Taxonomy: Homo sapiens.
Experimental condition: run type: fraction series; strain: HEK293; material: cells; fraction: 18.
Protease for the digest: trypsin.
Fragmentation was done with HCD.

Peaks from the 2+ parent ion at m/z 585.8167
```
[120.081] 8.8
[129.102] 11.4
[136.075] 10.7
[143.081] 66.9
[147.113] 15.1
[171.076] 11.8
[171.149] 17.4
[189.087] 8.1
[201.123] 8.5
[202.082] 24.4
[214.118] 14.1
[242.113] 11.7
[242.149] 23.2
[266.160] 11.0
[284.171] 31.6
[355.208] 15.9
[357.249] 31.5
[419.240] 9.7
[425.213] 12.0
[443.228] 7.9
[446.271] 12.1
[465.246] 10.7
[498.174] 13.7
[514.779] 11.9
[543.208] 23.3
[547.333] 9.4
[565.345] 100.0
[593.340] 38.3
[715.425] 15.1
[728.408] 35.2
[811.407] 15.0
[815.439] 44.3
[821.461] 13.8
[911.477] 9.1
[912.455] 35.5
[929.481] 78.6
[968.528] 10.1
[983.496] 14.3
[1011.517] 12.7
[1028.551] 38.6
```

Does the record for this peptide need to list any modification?
Yes (carbamylation on the N-terminus).

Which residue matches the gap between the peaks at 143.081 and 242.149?
A gap of 99.068 fits valine (V), residue mass 99.068.

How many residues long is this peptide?
Residue count: 10.

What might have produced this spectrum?
(carb)-VVNSYPLAHK
Posterior probability: 0.99
Not ruled out: -

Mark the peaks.
129.102 is y1-H2O, 136.075 is immonium Y, 143.081 is b1, 147.113 is y1, 202.082 is int. NS, 214.118 is int. VN, 242.149 is b2, 266.160 is y2-H2O, 284.171 is y2, 355.208 is y3, 419.240 is int. PLAH, 425.213 is b4-H2O, 443.228 is b4, 465.246 is y8++, 514.779 is y9++, 565.345 is y5, 728.408 is y6, 815.439 is y7, 911.477 is y8-H2O, 912.455 is y8-NH3, 929.481 is y8, 1011.517 is y9-NH3, 1028.551 is y9